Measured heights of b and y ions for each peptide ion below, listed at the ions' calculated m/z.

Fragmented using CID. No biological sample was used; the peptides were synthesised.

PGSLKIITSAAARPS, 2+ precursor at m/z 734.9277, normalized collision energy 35
242.114 7 b3
355.198 12 b4
359.204 4 y3
430.241 7 y4
483.293 21 b5
501.278 12 y5
555.830 4 b12^2
557.833 4 y11^2
572.315 19 y6
596.377 17 b6
614.375 3 y12^2
633.880 100 b13^2
657.891 5 y13^2
659.347 28 y7
682.406 18 b14^2
686.401 6 y14^2
709.461 20 b7
760.395 47 y8
810.508 11 b8
873.479 82 y9
897.540 9 b9
968.578 10 b10
986.563 75 y10
1039.615 7 b11
1110.652 6 b12
1114.658 17 y11
1227.742 2 y12
1266.753 8 b13

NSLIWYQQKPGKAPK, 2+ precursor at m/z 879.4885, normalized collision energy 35
315.203 47 y3
427.266 6 y8^2
428.250 17 b4
443.298 6 y4
491.296 8 y9^2
500.319 8 y5
572.827 11 y10^2
581.306 14 b9^2
597.372 100 y6
614.330 25 b5
629.833 8 b10^2
658.343 11 b11^2
665.867 33 y11^2
722.409 42 y12^2
725.467 36 y7
757.909 36 b13^2
777.393 19 b6
778.951 31 y13^2
806.436 33 b14^2
822.467 22 y14^2
853.525 39 y8
905.452 11 b7
981.584 33 y9
1033.510 22 b8
1144.647 75 y10
1161.605 25 b9
1258.658 3 b10
1315.679 8 b11
1330.727 75 y11
1443.811 39 y12
1514.811 42 b13
1611.864 8 b14

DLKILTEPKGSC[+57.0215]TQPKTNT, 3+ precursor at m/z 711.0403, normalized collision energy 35
335.156 2 y3
357.213 5 b3
463.251 1 y4
470.297 26 b4
547.251 3 y10^2
560.304 27 y5
583.381 15 b5
591.840 13 b11^2
659.825 67 y12^2
671.855 14 b12^2
684.429 12 b6
688.362 3 y6
724.346 4 y13^2
774.870 51 y14^2
786.409 13 b14^2
789.410 4 y7
813.472 16 b7
831.412 100 y15^2
834.935 2 b15^2
887.954 99 y16^2
898.982 8 b16^2
910.524 1 b8
949.441 9 y8
952.001 12 y17^2
1006.528 6 b18^2
1038.619 2 b9
1093.494 6 y10
1095.641 1 b10
1318.642 2 y12
1571.810 2 b14

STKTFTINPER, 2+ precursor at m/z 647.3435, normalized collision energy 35
304.162 2 y2
314.674 2 y5^2
317.182 14 b3
333.676 1 b6^2
365.198 2 y6^2
390.219 13 b7^2
401.214 25 y3
418.230 20 b4
447.240 2 b8^2
489.256 7 y8^2
495.766 3 b9^2
515.257 43 y4
553.304 80 y9^2
560.288 6 b10^2
565.298 16 b5
603.828 9 y10^2
628.341 36 y5
666.346 8 b6
729.389 57 y6
779.430 24 b7
876.457 82 y7
893.473 14 b8
977.505 100 y8
990.525 2 b9
1105.600 6 y9
1119.568 10 b10

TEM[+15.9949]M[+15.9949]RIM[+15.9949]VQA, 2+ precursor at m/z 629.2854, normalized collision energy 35
218.114 5 y2
231.098 2 b2
317.182 7 y3
464.217 13 y4
471.198 13 b7^2
514.240 24 y8^2
520.732 19 b8^2
525.168 5 b4
577.301 8 y5
578.762 4 y9^2
584.762 100 b9^2
681.269 5 b5
733.403 2 y6
794.354 26 b6
880.438 3 y7
941.389 31 b7
1027.473 5 y8
1040.457 39 b8

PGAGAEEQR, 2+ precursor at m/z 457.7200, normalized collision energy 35
155.081 35 b2
175.119 24 y1
226.119 47 b3
281.135 18 y4^2
283.140 29 b4
303.178 59 y2
345.164 12 y6^2
354.177 47 b5
380.683 41 y7^2
409.194 47 y8^2
432.220 76 y3
483.220 35 b6
561.263 100 y4
612.262 59 b7
632.300 29 y5
689.321 65 y6
740.321 18 b8
760.358 71 y7
817.380 71 y8

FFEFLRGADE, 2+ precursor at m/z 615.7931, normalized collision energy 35
263.087 19 y2
295.144 33 b2
391.146 9 y4
424.187 20 b3
468.725 4 y8^2
484.753 13 b8^2
542.259 31 y9^2
547.247 32 y5
571.255 14 b4
660.331 32 y6
684.339 10 b5
807.400 57 y7
840.440 34 b6
897.462 2 b7
936.442 100 y8
968.499 45 b8
1083.526 21 b9

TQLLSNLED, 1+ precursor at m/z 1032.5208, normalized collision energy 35
343.198 5 b3
376.171 2 y3
456.282 16 b4
543.314 12 b5
577.246 26 y5
657.357 20 b6
690.330 31 y6
770.441 100 b7
803.415 68 y7
899.483 91 b8
931.473 2 y8

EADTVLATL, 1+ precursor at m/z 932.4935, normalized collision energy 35
316.114 2 b3
417.162 7 b4
516.230 20 b5
617.387 3 y6
629.314 37 b6
700.351 100 b7
732.414 3 y7
801.399 87 b8